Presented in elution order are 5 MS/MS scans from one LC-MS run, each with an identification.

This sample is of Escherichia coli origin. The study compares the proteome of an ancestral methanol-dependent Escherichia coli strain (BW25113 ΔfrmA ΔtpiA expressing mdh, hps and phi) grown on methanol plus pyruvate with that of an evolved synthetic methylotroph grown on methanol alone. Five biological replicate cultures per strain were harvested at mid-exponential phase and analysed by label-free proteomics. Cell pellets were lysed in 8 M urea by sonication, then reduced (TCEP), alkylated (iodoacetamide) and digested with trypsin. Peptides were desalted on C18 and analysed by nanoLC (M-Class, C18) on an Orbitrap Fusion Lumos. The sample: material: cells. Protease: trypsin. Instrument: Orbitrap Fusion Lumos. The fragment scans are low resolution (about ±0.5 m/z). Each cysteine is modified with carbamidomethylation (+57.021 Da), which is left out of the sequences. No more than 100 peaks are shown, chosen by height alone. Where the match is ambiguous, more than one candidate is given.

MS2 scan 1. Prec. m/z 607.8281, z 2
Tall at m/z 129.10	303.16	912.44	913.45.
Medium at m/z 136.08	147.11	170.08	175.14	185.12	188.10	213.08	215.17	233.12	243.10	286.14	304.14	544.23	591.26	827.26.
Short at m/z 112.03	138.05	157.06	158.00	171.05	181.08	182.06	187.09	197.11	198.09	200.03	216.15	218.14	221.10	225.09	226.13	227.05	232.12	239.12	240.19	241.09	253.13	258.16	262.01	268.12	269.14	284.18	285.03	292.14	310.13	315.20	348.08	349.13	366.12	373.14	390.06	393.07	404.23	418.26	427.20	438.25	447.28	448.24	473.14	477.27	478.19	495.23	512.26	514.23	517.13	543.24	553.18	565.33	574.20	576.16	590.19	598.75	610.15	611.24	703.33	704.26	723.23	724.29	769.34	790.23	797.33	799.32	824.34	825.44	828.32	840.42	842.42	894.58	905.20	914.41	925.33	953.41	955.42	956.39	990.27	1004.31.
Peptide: ELLREGVDQR
How sure: 0.99
Alternatives: none in contention
Mods: none | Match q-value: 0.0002 | Protein match: Chromosome partition protein MukB (mukB, Q8XDG0)
Peak identities: y1-H2O (157.06), y1 (175.14), a2 (215.17), b2-H2O (225.09), b2 (243.10), y2-NH3 (286.14), y2 (303.16), y3 (418.26), b4-NH3 (495.23), b4 (512.26), y4 (517.13), y5 (574.20), y6 (703.33), b7 (797.33), y7-NH3 (842.42), b8 (912.44), b8 13C (913.45)

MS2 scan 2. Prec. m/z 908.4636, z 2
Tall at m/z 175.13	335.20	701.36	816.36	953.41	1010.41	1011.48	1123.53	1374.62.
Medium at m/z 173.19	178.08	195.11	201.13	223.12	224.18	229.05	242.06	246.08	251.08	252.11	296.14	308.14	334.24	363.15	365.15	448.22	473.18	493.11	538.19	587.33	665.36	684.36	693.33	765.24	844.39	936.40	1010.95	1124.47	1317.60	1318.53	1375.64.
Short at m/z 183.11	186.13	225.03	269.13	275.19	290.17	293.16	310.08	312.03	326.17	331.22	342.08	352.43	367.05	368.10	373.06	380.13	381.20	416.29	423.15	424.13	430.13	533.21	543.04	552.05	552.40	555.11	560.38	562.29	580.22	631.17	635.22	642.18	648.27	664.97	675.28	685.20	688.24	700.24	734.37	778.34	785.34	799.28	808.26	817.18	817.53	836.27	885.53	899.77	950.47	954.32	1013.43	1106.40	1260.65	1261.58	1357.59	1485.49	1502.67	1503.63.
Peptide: LSIQGGHLGHDNNGGIAR
How sure: 0.99
Alternatives: none in contention
Mods: none | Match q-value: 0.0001 | Protein match: Antigen 43 (flu, P39180)
Peak identities: a2 (173.19), y1 (175.13), b2-H2O (183.11), b2 (201.13), y2-NH3 (229.05), y2 (246.08), b3-H2O (296.14), y3-NH3 (342.08), y4 (416.29), y5 (473.18), b6-H2O (538.19), y11++ (562.29), y6 (587.33), a7 (665.36), b7-H2O (675.28), y7-NH3 (684.36), b7 (693.33), y7 (701.36), a8 (778.34), y8-NH3 or y16-H2O++ (799.28), y8 (816.36), y8 13C (817.18), y9-NH3 (936.40), y9 (953.41), y9 13C (954.32), y10 (1010.41), y11 (1123.53), y11 13C (1124.47), y12 (1260.65), y12 13C (1261.58), y13 (1317.60), y14-NH3 (1357.59), y14 (1374.62), y14 13C (1375.64), y15 (1502.67), y15 13C (1503.63)

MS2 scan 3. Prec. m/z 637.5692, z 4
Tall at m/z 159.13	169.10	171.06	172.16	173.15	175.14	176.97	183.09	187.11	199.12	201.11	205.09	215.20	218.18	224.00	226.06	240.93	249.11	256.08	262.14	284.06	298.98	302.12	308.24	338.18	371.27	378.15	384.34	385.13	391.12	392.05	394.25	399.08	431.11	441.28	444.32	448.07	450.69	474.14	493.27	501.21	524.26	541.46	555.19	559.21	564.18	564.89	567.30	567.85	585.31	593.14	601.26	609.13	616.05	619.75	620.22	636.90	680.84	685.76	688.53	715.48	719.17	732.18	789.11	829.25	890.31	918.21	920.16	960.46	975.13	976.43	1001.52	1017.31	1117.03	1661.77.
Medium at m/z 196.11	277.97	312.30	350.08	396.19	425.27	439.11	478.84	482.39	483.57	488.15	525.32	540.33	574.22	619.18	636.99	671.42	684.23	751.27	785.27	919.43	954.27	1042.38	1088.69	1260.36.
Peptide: VADWLGKNYLQNQEGFVHICR
How sure: 0.99
Alternatives: none in contention
Mods: only the fixed ones | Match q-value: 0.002 | Protein match: Homoserine kinase (thrB, Q8XA82)
Peak identities: imm. W (159.13), b2 (171.06), y1 (175.14), y12+++ (501.21), b9++ (524.26), y4-H2O or b5-H2O (567.30), y4 or b5 (585.31), y5 (684.23), y12++ (751.27)

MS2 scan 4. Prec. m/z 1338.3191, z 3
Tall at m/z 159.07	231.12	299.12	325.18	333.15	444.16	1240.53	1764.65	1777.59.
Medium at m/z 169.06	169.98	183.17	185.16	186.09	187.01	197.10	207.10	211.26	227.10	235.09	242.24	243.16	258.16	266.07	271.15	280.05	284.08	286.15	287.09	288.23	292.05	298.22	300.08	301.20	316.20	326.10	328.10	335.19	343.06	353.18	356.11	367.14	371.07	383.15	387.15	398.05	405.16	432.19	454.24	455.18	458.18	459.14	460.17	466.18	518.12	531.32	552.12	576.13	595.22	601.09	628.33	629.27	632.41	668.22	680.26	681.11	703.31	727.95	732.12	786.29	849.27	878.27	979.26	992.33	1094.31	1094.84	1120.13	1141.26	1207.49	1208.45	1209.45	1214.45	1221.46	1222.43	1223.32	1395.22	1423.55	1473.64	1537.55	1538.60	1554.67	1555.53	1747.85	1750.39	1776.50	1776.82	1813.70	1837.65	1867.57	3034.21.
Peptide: YYQGTPSPVKHPELTDMVIFRENSEDIYAGIEWK
How sure: 0.90
Alternatives: none in contention
Mods: none | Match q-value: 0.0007 | Protein match: Isocitrate dehydrogenase [NADP] (icd, P08200)
Peak identities: imm. W (159.07), y4++ (288.23), a2 (299.12), y2-NH3 (316.20), y2 (333.15), y3-H2O (444.16), b3 (455.18), b5-H2O (595.22), y5 (632.41), y6 (703.31), y9 (1094.31), y20++ (1208.45), b11-H2O (1240.53), b31++ (1776.50), b16 (1813.70)

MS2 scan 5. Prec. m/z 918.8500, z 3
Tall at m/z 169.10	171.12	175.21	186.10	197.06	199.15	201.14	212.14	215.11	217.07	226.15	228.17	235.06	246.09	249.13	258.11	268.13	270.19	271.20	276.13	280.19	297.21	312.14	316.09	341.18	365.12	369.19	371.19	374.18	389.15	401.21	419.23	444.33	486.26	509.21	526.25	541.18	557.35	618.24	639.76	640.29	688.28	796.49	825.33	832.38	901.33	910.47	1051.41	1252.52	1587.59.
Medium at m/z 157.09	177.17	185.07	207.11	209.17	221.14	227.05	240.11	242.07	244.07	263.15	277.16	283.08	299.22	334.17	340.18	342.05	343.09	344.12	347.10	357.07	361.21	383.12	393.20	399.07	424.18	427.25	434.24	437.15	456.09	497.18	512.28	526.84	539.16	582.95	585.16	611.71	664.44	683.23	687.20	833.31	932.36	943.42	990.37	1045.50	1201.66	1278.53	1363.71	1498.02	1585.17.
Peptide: AVVFDRHPEIGGLLTFGIPAFKLEK
How sure: 0.99
Alternatives: none in contention
Mods: none | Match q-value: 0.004 | Protein match: Glutamate synthase [NADPH] small chain (gltD, P09832)
Peak identities: b2 (171.12), a3 (242.07), b3 (270.19), y2 (276.13), y3 (389.15), b4-H2O (399.07), y14+++ (512.28), b9++ (526.25), b10++ (582.95), b16+++ (585.16), y17+++ or b11++ (611.71), b12++ (640.29), y5 (664.44), b6 (688.28), b7 (825.33), y7 (832.38), b9 (1051.41), b12 (1278.53), y12 (1363.71)